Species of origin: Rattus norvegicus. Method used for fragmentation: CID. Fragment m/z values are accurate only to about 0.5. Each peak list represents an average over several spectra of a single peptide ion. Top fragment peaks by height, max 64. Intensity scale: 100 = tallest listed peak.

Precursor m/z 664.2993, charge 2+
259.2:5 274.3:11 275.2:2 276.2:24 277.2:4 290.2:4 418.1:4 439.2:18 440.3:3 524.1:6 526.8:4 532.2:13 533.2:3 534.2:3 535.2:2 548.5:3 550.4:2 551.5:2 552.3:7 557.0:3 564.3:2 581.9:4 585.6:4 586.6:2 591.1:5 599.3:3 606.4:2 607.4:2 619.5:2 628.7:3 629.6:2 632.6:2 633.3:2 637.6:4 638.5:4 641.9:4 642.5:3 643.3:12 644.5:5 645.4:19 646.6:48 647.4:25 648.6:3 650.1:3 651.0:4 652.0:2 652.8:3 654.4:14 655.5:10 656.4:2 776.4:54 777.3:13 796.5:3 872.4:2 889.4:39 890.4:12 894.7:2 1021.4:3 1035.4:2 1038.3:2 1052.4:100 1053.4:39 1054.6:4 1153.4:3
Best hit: FQYIDENQDR
P(correct): 99%
Mods: none
Molecular formula: C57H82N16O21
Monoisotopic mass: 1326.5840 Da
Bonds covered: 7 of 9
Residues the ladder does not order: F1-Q2, D5-E6
Fragment matches: b2-NH3 = 259.2, b2 = 276.2, y2 = 290.2, y3 = 418.1, b3 = 439.2, b3 M+1 = 440.3, y8^2 = 526.8, y4 = 532.2, y4 M+1 = 533.2, b4 = 552.3, y5-H2O = 643.3, y6 = 776.4, y6 M+1 = 777.3, b6 = 796.5, y7-NH3 = 872.4, y7 = 889.4, y7 M+1 = 890.4, b8-NH3 = 1021.4, y8-NH3 = 1035.4, y8 = 1052.4, y8 M+1 = 1053.4, b9 = 1153.4